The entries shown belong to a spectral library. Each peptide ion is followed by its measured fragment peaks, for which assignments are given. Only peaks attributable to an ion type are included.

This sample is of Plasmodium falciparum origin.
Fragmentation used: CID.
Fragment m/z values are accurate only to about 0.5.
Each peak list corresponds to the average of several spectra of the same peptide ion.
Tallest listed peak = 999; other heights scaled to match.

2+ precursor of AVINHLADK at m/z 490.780
m=405.78 h=999 = y7^2+
m=482.01 h=644 = p-18^2+
m=810.47 h=553 = y7
m=697.39 h=457 = y6
m=811.42 h=251 = y7 iso1
m=446.31 h=183 = y4
m=834.38 h=151 = b8
m=583.37 h=148 = y5
m=698.42 h=143 = y6 iso1
m=333.29 h=116 = y3
m=648.50 h=91 = b6
m=835.48 h=80 = b8 iso1
m=535.37 h=77 = b5
m=262.09 h=74 = y2
m=171.12 h=68 = b2
m=447.22 h=67 = y4 iso1
m=792.45 h=38 = y7-18
m=679.42 h=34 = y6-18
Confidence: 99%

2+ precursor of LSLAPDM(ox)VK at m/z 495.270
m=605.31 h=999 = y5
m=486.10 h=528 = p-18^2+
m=676.29 h=337 = y6
m=789.40 h=277 = y7
m=385.13 h=256 = b4
m=606.35 h=196 = y5 iso1
m=357.22 h=90 = a4
m=296.28 h=84 = b3-18
m=677.34 h=76 = y6 iso1
m=790.51 h=65 = y7 iso1
m=201.14 h=44 = b2
m=367.27 h=44 = b4-18
m=314.10 h=34 = b3
m=303.21 h=34 = y5^2+
m=386.07 h=29 = b4 iso1
m=482.09 h=25 = b5
m=876.39 h=21 = y8
Confidence: 99%